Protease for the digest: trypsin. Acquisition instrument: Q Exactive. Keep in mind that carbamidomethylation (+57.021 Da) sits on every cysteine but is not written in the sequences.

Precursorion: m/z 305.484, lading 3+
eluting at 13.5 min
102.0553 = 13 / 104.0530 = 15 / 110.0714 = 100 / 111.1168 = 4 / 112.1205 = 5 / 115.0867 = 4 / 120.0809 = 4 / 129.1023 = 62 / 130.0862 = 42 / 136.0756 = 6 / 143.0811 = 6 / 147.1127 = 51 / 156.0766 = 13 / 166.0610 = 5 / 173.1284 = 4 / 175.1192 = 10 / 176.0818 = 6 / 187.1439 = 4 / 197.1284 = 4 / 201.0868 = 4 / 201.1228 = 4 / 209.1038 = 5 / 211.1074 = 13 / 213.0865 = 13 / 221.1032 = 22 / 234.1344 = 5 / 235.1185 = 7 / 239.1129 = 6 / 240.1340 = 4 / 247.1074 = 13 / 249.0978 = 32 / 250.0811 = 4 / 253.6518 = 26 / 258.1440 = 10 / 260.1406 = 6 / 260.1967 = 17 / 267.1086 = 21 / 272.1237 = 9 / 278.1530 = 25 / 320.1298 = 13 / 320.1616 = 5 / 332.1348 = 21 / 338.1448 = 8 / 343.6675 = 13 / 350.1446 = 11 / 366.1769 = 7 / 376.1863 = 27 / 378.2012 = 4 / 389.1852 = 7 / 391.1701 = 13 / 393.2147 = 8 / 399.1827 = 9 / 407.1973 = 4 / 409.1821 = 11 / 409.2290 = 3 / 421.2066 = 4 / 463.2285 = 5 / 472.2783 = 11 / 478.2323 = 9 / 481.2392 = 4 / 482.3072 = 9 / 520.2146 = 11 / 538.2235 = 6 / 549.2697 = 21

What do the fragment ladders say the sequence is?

Precursor neutral mass is 913.430 Da (m/z 305.484, charge state 3+).

y series (read from the C-terminus; start 19.018, water plus a proton):
y1 147.1127: +128.0949 = K
y2 278.1530: +131.0403 = M
y3 407.1973: +129.0443 = E
y4 478.2323: +71.0350 = A
y5 549.2697: +71.0374 = A
Last y -> MH+ (whole peptide): 365.17 = a gap, not read here

Result: [365.17 Da]AAEMK, incomplete where a mass is shown.

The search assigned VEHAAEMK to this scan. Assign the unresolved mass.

Gap 365.17 -> VEH (365.170)
Peptide mass: 913.433 Da (calculated).

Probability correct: 0.99
Peaks accounted for:
mz,ion
102.0553,imm(E)
104.0530,imm(M)
110.0714,imm(H)
129.1023,y1-H2O
130.0862,y1-NH3
147.1127,y1
201.1228,a2
211.1074,b2-H2O
260.1406,y2-H2O
272.1237,int(AAE)
278.1530,y2
338.1448,int(EHA)
343.6675,y6++
366.1769,b3
389.1852,y3-H2O
399.1827,y7-H2O++
407.1973,y3
409.1821,int(EHAA)
478.2323,y4
549.2697,y5